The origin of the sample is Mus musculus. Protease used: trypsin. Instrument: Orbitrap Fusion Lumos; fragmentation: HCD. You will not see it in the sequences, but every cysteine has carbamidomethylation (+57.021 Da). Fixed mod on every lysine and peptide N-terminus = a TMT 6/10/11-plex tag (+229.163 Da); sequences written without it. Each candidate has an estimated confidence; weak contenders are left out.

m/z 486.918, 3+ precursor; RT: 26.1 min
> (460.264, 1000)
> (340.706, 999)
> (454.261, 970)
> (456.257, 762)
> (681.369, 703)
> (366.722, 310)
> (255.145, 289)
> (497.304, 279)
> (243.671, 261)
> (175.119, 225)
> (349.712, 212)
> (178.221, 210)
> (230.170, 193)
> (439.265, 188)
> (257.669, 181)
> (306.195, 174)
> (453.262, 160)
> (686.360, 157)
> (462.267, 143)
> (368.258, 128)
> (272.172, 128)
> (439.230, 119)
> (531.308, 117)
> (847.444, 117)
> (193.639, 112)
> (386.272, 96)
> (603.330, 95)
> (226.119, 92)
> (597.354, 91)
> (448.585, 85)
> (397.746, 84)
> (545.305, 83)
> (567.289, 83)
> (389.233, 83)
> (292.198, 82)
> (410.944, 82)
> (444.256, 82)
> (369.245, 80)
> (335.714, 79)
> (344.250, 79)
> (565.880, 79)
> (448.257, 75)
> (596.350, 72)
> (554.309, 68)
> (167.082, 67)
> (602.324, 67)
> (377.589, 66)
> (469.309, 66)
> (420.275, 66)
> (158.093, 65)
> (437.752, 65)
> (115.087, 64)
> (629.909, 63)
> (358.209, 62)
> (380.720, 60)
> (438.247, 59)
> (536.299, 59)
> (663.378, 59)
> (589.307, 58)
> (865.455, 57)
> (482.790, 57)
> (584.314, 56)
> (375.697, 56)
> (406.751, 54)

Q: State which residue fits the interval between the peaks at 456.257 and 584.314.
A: They sit 128.057 apart, and that matches glutamine (Q) (residue mass 128.059).

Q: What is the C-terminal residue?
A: The residue is arginine (R).

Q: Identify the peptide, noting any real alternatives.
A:
- RQPS[Phospho]PQPSPR	99%

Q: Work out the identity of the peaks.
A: {"158.093": "y1-NH3", "175.119": "y1", "193.639": "b1²⁺", "226.119": "QP internal", "230.170": "tag ion", "255.145": "y2-NH3", "257.669": "b2²⁺", "272.172": "y2", "306.195": "b3²⁺", "340.706": "b4-H3PO4²⁺", "375.697": "y7-H3PO4²⁺", "386.272": "b1", "389.233": "b5-H3PO4²⁺", "438.247": "y4-H2O", "439.230": "y4-NH3", "453.262": "b6-H3PO4²⁺", "454.261": "prec-H3PO4³⁺", "456.257": "y4", "497.304": "b2-NH3", "545.305": "b8-H3PO4²⁺", "567.289": "y5-NH3", "584.314": "y5", "681.369": "y6", "847.444": "y8-H3PO4"}

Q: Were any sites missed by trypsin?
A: It contains 1, located after R1.

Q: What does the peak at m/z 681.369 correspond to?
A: m/z 681.369 = y6; the last 6 residues (PQPSPR), charge 1+.

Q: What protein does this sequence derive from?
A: Serine/arginine repetitive matrix protein 2 (Srrm2, Q8BTI8), residues 2653 to 2662.

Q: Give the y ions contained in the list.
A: y1, y2, y4, y5 and y6.